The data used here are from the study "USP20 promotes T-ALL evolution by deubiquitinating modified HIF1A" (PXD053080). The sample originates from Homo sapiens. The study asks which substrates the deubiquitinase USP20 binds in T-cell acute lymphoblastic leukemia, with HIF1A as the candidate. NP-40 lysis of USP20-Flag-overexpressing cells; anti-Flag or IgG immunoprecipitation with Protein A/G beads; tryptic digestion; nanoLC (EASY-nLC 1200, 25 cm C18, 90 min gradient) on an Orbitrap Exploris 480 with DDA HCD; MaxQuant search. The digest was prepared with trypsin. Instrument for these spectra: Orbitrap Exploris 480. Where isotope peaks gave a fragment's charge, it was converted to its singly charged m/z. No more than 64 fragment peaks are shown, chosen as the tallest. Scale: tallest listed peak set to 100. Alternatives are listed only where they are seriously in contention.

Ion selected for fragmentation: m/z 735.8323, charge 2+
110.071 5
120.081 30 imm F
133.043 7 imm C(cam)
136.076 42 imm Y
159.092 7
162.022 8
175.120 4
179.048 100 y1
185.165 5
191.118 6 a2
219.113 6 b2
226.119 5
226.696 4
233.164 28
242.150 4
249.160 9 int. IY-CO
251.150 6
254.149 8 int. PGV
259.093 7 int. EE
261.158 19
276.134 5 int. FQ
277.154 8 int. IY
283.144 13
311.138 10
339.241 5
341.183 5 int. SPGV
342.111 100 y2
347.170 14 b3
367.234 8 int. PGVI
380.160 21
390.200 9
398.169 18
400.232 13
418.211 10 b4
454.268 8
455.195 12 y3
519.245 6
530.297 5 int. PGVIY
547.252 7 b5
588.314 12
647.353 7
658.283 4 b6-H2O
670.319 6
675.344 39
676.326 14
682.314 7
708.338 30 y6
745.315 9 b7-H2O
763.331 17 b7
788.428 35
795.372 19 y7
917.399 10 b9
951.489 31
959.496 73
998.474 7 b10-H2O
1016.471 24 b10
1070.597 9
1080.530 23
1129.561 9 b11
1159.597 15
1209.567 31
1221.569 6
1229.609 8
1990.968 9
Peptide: AFQAEESPGVIYC(cam) 99%
Chemical formula: C65H95N15O22S
Calculated mass: 1469.6497 Da
Cleavages seen: 10 of 12
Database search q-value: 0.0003
Measured neutral mass: 1469.650 Da
Cleavage: one end was not made by the enzyme
Order taken from the database: A1-F2, P8-G9